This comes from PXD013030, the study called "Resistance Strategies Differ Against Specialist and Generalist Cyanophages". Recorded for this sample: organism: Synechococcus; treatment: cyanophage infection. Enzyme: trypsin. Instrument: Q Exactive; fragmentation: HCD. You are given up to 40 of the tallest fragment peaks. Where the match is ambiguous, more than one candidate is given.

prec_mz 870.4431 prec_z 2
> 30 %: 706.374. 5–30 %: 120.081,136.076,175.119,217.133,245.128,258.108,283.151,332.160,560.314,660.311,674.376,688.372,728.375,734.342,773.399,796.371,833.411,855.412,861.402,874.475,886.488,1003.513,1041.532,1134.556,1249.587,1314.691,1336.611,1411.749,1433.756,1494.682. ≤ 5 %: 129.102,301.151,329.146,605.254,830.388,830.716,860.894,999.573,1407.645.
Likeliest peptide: AEGAPPAM[Oxidation]ILLPEQMR, 0.99
Mods: oxidation on M8 | Elemental formula: C75H126N20O23S2 | Monoisotopic mass: 1738.8746 Da | Precursor mass error: -1.7 ppm | Matched intensity: 49% | Bond coverage: 8 of 15 | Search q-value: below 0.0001 | Measured neutral mass: 1738.872 Da
Fragment matches:
175.119	y1
660.311	y5
773.399	y6
886.488	y7
999.573	y8
1314.691	y11
1411.749	y12
706.374	y12^2+
258.108	b3
329.146	b4
674.376	y12-CH4SO^2+
301.151	a4
Likely co-fragmented peptide: FPSASDMESVQGSIQR (2+), giving b2 245.128, b3 332.160, y5 560.314, b6 605.254, y6 688.372, y8 874.475, y9 1003.513, y10 1134.556, y11 1249.587, y12 1336.611, y13 1407.645, y14 1494.682